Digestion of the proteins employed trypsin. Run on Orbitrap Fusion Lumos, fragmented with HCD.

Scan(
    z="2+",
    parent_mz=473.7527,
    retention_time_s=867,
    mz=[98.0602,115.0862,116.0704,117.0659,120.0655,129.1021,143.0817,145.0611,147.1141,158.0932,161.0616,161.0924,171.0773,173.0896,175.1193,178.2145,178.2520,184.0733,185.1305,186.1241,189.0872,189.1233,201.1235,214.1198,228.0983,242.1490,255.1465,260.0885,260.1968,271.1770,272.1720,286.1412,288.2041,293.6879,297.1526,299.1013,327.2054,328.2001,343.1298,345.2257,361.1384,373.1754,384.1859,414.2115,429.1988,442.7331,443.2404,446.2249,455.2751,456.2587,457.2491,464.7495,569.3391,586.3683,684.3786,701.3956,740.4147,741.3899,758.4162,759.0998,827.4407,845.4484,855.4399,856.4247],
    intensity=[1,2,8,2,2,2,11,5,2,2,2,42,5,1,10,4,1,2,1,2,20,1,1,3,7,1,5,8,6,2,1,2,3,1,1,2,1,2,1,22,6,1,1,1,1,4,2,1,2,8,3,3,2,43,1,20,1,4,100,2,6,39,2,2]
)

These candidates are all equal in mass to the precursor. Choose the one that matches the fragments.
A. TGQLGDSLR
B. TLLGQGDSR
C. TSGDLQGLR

Result: C, TSGDLQGLR.

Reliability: high
Interpreted peaks: y(7) = 758.4162 | y(5) = 586.3683 | a(2) = 161.0924 | y(8) = 845.4484 | y(3) = 345.2257 | b(2) = 189.0872 | y(6) = 701.3956 | y(1) = 175.1193 | int SGD = 260.0885 | y(4)-NH3 = 456.2587 | b(3)-H2O = 228.0983 | b(4) = 361.1384 | y(8)-H2O = 827.4407 | int SG = 145.0611 | b(2)-H2O = 171.0773 | y(7)-NH3 = 741.3899 | y(2) = 288.2041 | p-H2O 2+ = 464.7495 | y(3)-NH3 = 328.2001 | y(5)-NH3 = 569.3391 | y(1)-NH3 = 158.0932 | y(4)-H2O = 455.2751 | y(2)-NH3 = 271.1770 | int GDL = 286.1412 | int SG-CO = 117.0659 | int LQ = 242.1490 | y(5) 2+ = 293.6879 | int SGDL = 373.1754